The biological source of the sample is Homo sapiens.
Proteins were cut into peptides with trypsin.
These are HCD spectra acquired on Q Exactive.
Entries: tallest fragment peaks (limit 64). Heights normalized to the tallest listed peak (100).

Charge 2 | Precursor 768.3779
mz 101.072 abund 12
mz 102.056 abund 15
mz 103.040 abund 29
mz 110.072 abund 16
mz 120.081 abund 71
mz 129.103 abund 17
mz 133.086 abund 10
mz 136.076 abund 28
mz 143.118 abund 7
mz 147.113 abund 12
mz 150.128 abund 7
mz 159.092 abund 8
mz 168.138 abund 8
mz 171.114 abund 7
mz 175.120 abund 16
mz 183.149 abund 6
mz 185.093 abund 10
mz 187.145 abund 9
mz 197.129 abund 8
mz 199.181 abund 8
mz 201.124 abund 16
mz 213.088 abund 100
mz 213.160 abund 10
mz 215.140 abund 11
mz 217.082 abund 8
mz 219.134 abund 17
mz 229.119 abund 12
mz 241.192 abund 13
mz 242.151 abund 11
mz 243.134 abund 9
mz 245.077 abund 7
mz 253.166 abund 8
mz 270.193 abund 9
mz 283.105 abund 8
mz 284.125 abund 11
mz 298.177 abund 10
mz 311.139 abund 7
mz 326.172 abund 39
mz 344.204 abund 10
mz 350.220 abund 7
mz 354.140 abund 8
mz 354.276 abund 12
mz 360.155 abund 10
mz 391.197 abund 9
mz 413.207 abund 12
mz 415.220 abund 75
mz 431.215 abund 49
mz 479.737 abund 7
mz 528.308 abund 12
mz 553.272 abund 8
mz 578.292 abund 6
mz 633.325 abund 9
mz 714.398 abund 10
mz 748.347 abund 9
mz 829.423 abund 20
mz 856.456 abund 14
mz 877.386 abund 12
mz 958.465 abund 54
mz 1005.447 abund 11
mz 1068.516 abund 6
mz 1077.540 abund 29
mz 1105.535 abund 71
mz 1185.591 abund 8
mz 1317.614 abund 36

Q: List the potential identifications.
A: LRFPAEDEFPDLS (99%)

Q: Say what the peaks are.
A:
102.056 imm E
120.081 imm F
185.093 int(PD-28)
201.124 y2-18
213.088 int(PD)
217.082 int(ED-28)
219.134 y2
229.119 int(DL)
245.077 int(ED)
253.166 b2-17
270.193 b2
326.172 int(PDL)
360.155 int(FPD)
413.207 y4-18
415.220 b7^2+
431.215 y4
479.737 b8^2+
553.272 b9^2+
714.398 b6
829.423 b7
958.465 b8
1077.540 a9
1105.535 b9
1317.614 b11

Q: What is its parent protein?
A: Creatine kinase B-type (CKB, P12277), residues 12 to 24.